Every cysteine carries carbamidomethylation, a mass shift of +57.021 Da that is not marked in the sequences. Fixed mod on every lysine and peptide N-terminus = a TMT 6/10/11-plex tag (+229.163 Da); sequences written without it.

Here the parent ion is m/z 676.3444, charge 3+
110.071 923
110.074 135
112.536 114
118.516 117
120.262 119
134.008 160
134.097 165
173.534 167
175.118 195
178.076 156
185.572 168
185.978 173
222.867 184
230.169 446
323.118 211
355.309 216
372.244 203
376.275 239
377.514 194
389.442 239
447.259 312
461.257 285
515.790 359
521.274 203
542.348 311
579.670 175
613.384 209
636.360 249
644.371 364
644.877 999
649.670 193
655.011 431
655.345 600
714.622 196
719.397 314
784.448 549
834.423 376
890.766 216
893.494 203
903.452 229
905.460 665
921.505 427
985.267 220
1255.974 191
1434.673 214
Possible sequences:
1. AAVAAGNHHADM(ox)EMK	90%
2. AAVAAGNHHADMEM(ox)K	10%
Same sequence; the site is what is uncertain.
PTMs: oxidation on M12; Elemental formula: C79[13C]8H141N23[15N]2O26S2; Calculated monoisotopic mass: 2026.0130 Da; Mass error: -0.8 ppm; Matched intensity: 49%; Backbone bonds with an ion: 7 of 14; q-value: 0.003; From protein: peptidylprolyl isomerase (FKBP4, A0ABI7Z705); Organism: Felis catus; Precursor neutral mass: 2026.011 Da; Stretches of unproven order: A1-A2, V3-A4, G6-N7, H9-M12, E13-M14
Ion assignments, taking the likeliest candidate: 110.071 imm(H) | 230.169 intact tag | 372.244 b2 | 376.275 y1 | 461.257 b8^2 | 521.274 b9-NH3^2 | 542.348 b4 | 613.384 b5 | 636.360 y3 | 655.011 precursor-CH4SO^3 | 655.345 precursor-CH4SO^3 M+1 | 719.397 y4-CH4SO | 784.448 b7 | 834.423 y5-CH4SO | 905.460 y6-CH4SO | 921.505 b8

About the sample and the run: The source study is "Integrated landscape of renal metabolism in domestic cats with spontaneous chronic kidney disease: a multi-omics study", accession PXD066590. organism=Felis catus. The sample: material: kidney cortex. Protein digestion was performed with trypsin. Measurements were performed with Orbitrap Fusion Lumos as the instrument.